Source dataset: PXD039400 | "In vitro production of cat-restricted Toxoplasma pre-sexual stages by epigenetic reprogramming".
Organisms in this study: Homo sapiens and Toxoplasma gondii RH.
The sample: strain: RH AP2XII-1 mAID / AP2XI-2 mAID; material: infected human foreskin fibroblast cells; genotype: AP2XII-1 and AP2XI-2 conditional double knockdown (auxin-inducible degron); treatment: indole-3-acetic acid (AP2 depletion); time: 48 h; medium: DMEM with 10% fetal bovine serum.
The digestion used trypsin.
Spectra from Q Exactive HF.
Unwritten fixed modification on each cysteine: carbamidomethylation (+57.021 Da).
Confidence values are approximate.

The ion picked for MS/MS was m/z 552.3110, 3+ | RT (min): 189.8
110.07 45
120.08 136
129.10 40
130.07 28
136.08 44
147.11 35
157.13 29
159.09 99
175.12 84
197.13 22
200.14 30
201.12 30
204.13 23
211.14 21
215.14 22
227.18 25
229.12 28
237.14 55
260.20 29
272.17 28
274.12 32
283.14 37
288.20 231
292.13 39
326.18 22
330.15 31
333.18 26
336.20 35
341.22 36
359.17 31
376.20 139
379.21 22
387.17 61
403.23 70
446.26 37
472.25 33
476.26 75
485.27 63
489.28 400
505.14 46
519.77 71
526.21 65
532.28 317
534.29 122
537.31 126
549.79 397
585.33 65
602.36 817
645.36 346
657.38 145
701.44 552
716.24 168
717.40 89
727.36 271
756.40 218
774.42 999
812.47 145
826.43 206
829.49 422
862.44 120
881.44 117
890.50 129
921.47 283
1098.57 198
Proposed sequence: ALQEDLGVQVLLNSR
Est. probability: 0.99
Modifications: none
Chemical formula: C71H123N21O24
Precursor error: +3.7 ppm
Intensity explained: 37%
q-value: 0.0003
Taxon: Toxoplasma gondii
Fragment annotation: a2 = 157.13 | y1 = 175.12 | int QVL = 341.22 | y3-17 = 359.17 | y3 = 376.20 | y4-17 = 472.25 | y4 = 489.28 | y5-17 = 585.33 | y5 = 602.36 | y6 = 701.44 | b7 = 727.36 | y7-17 = 812.47 | b8 = 826.43 | y7 = 829.49